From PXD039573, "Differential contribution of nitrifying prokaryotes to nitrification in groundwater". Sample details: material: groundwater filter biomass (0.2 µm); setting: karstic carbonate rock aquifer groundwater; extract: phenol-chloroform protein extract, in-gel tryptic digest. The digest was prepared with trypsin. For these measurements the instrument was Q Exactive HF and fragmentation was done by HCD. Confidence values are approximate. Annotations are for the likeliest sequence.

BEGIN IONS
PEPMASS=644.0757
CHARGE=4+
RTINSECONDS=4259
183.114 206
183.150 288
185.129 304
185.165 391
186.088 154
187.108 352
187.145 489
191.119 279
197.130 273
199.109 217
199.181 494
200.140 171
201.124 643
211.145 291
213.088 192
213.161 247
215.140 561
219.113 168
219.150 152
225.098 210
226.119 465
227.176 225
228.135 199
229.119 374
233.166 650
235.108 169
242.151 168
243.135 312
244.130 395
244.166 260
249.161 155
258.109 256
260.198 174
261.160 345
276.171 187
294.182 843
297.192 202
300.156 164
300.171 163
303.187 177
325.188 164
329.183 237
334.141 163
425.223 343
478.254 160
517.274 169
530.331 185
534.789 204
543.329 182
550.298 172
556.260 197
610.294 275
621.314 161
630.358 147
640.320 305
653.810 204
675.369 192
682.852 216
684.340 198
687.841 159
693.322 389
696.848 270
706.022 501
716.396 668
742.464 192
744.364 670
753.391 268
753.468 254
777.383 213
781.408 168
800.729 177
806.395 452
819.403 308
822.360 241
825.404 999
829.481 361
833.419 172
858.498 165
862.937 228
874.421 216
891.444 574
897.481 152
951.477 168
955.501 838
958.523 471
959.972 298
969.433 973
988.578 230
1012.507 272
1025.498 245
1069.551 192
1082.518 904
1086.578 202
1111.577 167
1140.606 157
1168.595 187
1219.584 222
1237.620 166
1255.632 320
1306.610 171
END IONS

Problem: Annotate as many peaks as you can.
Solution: y2+ +FK 294.182, y3+ +M 425.223, y4+ +M 556.260, y5+ +H 693.322, y6+ +E 822.360, y7+ +F 969.433, y8+ +L 1082.518, y9+ +H 1219.584, y9++ 610.294, y10+ +S 1306.610, y10++ 653.810, y18+++ 706.022, y19+++ +D 744.364, y20+++ +V 777.383, y21+++ +S 806.395, y22+++ +G 825.404, b3+ +VGS 244.130, b11+ 1111.577, b12+ +G 1168.595, y2-H2O+ 276.171, b3-H2O+ 226.119, b4-H2O+ 325.188, a12+ 1140.606, int. GITG 329.183

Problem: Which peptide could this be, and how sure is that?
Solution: VGSVDERPGITGVSHLFEHMMFK
How sure: firm

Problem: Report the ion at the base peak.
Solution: For m/z 825.404, the assignment is y22+++: the last 22 residues (GSVDERPGITGVSHLFEHMMFK), charge 3+.